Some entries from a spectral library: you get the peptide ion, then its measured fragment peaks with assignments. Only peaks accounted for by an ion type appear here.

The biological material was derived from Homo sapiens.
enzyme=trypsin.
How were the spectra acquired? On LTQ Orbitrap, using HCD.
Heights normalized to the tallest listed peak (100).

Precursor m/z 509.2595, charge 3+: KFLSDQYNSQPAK
mz: 120.08, int: 100 "imm F"
mz: 129.10, int: 18 "y1-H2O"
mz: 130.09, int: 7 "y1-NH3"
mz: 136.08, int: 23 "imm Y"
mz: 147.11, int: 14 "y1"
mz: 218.15, int: 11 "y2"
mz: 315.20, int: 15 "y3"
mz: 530.29, int: 6 "y5"
mz: 591.32, int: 5 "b5"
mz: 719.38, int: 7 "b6"
mz: 807.40, int: 4 "y7"
Assignment confidence: 0.99